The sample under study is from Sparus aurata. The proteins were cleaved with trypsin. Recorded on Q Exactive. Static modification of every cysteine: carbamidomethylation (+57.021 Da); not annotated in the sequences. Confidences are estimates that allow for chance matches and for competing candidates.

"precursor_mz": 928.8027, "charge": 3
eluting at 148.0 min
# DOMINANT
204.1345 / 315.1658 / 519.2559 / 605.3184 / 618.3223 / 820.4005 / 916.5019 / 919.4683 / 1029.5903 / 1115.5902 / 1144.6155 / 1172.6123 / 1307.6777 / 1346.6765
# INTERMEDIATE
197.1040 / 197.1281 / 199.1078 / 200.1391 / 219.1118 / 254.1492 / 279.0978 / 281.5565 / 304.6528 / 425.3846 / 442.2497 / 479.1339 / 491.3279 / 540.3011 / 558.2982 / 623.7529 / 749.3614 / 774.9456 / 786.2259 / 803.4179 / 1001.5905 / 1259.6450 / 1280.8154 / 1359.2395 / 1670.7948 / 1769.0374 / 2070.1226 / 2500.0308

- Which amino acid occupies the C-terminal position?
  K (lysine).

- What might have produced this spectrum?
  GRPFFPTLIDYMSSGPVVAMVWEGK
Estimated confidence: 99%

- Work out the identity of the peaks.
  b10+	1144.6155
y4+	519.2559
y7+	820.4005
y10+	1115.5902
y8+	919.4683
b8+	916.5019
y5+	618.3223
y13+	1346.6765
y11+	1172.6123
b5+	605.3184
b11+	1307.6777
b9+	1029.5903
y3-H2O+	315.1658
y2+	204.1345
y6+	749.3614
int. PV	197.1281
y10++	558.2982
int. PTLID	540.3011
y12+	1259.6450
int. DY	279.0978
a9+	1001.5905
b2-NH3+	197.1040
b7+	803.4179
int. GPV	254.1492
int. PT	199.1078

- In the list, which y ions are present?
  y2, y4, y5, y6, y7, y8, y10, y11, y12 and y13.

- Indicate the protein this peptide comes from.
  Nucleoside diphosphate kinase (LOC115571334, A0A671VSM6), residues 80 to 104.